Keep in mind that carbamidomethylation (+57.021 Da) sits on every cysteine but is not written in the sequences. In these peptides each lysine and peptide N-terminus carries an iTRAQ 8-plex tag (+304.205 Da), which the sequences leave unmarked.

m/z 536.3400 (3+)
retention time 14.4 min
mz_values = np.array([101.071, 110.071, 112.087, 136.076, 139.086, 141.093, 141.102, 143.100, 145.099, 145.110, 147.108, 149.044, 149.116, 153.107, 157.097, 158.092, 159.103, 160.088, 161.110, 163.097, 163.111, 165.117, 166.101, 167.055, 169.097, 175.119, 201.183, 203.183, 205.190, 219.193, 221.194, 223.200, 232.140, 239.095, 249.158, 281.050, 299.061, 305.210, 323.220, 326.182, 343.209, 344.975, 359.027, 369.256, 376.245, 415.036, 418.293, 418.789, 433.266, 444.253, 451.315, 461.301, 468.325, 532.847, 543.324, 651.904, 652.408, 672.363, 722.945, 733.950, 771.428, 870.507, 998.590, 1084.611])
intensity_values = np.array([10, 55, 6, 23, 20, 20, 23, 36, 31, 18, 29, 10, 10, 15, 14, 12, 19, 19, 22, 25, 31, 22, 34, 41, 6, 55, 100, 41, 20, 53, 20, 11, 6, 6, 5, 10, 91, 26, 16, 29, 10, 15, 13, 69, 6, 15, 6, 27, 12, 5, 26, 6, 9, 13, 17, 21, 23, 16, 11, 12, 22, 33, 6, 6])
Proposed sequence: KVVEVTPAR [secure]
PTMs: only the fixed ones; Elemental formula: C58[13C]14H127N19[15N]2O19; Calculated mass: 1606.0027 Da; Intensity explained: 24%; Backbone bonds with an ion: 7 of 8; From protein: RRM domain-containing protein (PCOR1329_LOCUS30819, A0ABN9SME9); Residues: 261-269; Stretches of unproven order: P7-A8
Identified fragments:
  369.256 b1^2
  175.119 y1
  870.507 y8
  326.182 y3-17
  418.789 b2^2
  305.210 whole tag
  771.428 y7
  543.324 y5
  672.363 y6
  532.847 b4^2
  158.092 y1-17
  343.209 y3
  468.325 b3^2
  112.087 immonium R-17
  444.253 y4

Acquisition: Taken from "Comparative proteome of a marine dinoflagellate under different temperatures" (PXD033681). The sample is from Prorocentrum donghaiense. Recorded for this sample: material: cells; medium: K medium in filtered seawater (30 psu); itraq mix: 19, 22, 25 and 28 °C, two biological replicates each. The proteins had been digested by trypsin. Run on Q Exactive, fragmented with HCD.